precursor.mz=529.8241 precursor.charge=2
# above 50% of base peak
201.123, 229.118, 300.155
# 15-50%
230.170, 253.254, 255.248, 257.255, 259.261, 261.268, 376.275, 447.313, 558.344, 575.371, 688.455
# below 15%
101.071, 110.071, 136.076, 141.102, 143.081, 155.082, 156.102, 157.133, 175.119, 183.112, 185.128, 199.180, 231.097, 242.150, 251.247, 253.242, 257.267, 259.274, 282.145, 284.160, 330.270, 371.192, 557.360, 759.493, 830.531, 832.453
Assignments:
| m/z | ion |
|---|---|
| 101.071 | imm. Q |
| 143.081 | AA internal |
| 157.133 | LA-CO internal |
| 185.128 | LA internal |
| 201.123 | a2 |
| 229.118 | b2 |
| 230.170 | intact tag |
| 242.150 | IQ internal |
| 282.145 | b3-H2O |
| 300.155 | b3 |
| 371.192 | b4 |
| 376.275 | y1 |
| 447.313 | y2 |
| 557.360 | y3-H2O |
| 558.344 | y3-NH3 |
| 575.371 | y3 |
| 688.455 | y4 |
| 759.493 | y5 |
| 830.531 | y6 |
Leading candidate: DLAAIQAK(+229.16)
Chance of being right: 99%
Molecular formula: C44[13C]4H84N11[15N]O14
Backbone bonds with an ion: 6 of 7

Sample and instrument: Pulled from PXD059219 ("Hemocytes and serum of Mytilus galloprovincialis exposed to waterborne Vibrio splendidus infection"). The material is from Mytilus galloprovincialis. Recorded for this sample: run type: fraction series; material: hemocytes; tmt mix: 5 control and 5 Vibrio splendidus infected pools; fraction: high pH fraction 3. The digestion used trypsin. Mass spectrometer used: LTQ Orbitrap Elite.